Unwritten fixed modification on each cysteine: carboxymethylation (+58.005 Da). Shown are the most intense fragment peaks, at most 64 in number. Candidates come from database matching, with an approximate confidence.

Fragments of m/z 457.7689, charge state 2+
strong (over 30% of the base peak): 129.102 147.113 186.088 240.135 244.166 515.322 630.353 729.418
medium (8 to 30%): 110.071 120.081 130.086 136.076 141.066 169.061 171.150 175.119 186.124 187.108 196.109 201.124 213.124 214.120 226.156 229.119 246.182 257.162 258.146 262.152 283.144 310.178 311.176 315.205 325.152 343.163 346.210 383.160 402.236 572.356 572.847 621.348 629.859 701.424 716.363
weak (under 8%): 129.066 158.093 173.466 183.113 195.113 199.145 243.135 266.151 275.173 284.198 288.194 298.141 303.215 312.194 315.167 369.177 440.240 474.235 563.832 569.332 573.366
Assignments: 147.113: y1+; 275.173: y2+; 346.210: y3+; 701.424: y6+; 214.120: b2+; 343.163: b3+; 569.332: b5+; 129.102: y1-H2O+; 130.086: y1-NH3+; 257.162: y2-H2O+; 258.146: y2-NH3+; 196.109: b2-H2O+; 325.152: b3-H2O+; 186.124: a2+; 315.167: a3+
Best candidate: [+27.9949]-GKELLAQK (good)
Modified residues: formylation on the N-terminus
Chemical formula: C40H71N11O13
Precursor error: -0.0 ppm
Share of listed intensity explained: 27%
Bond coverage: 5 of 7
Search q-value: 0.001
Observed mass: 913.523 Da
Residues whose order the peaks leave open: G1-K2

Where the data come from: The sample material stems from Homo sapiens. Recorded for this sample: material: immortalized podocytes, streptavidin pulldown; treatment: BioID bait Cdc42; genotype: wild type. Protease for the digest: trypsin. The data come from Orbitrap Fusion.